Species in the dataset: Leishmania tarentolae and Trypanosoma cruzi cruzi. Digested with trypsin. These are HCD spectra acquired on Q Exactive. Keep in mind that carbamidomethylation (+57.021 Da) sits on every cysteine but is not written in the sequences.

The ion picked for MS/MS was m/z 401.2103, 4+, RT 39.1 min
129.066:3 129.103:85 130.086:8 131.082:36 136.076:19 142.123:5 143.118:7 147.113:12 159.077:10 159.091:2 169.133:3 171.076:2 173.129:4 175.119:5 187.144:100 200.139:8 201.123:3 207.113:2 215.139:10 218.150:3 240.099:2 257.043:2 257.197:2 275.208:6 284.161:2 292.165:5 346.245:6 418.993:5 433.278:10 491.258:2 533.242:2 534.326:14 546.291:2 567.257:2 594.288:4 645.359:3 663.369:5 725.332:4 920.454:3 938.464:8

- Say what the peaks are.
  147.113 = y1 | 275.208 = y2 | 346.245 = y3 | 433.278 = y4 | 534.326 = y5 | 663.369 = y6 | 938.464 = y9 | 215.139 = b2 | 129.103 = y1-H2O | 130.086 = y1-NH3 | 257.197 = y2-H2O | 645.359 = y6-H2O | 920.454 = y9-H2O | 284.161 = b3-H2O | 187.144 = a2 | 131.082 = int(SA-CO) | 159.077 = int(SA) | 173.129 = int(LS-CO) | 200.139 = int(AK) | 201.123 = int(LS) | 292.165 = int(YK) | 136.076 = Y immonium

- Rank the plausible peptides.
  1. TLSAYKGSMETSAKK (prob. 99%)